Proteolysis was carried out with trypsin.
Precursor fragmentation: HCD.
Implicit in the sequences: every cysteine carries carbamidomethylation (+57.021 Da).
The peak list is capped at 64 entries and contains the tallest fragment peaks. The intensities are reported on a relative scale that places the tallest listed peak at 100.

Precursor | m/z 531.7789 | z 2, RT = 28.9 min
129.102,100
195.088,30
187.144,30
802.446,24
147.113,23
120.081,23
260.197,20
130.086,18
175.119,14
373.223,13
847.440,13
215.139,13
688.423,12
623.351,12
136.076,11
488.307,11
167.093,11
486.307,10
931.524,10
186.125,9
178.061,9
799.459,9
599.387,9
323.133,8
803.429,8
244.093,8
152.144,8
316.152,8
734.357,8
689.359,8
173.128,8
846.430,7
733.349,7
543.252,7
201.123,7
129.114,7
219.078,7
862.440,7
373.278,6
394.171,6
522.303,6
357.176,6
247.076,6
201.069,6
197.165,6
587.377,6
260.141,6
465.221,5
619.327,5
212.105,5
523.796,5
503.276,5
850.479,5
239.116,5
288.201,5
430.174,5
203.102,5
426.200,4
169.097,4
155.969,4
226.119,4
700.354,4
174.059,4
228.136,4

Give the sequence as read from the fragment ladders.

Neutral mass 1061.543 Da (precursor m/z 531.7789, 2+).

Take water plus a proton (19.018) as the start and read the y series from the C-terminus:
y1 147.113: +128.095 = K
y2 260.197: +113.084 = L/I
y3 373.278: +113.081 = L/I
y4 488.307: +115.029 = D
y5 587.377: +99.070 = V
y6 688.423: +101.046 = T
y8 931.524: +243.101 = perhaps D + Q, or E + N, or G + W (order unknown)
Step from the last y ion to MH+: 131.03 = M

So far the sequence reads M{243.101}TVDLLK, with masses in place of the unread parts. Any L could be I.

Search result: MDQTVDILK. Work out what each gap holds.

243.101 Da is DQ, whose residues add up to 243.086.
Total: 1061.543 Da calculated, 1061.543 Da from the precursor.

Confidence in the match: almost certain
Explained peaks:
147.113: y1
260.197: y2
373.278: y3
488.307: y4
587.377: y5
688.423: y6
931.524: y8
247.076: b2
129.102: y1-H2O
130.086: y1-NH3
799.459: y7-NH3
219.078: a2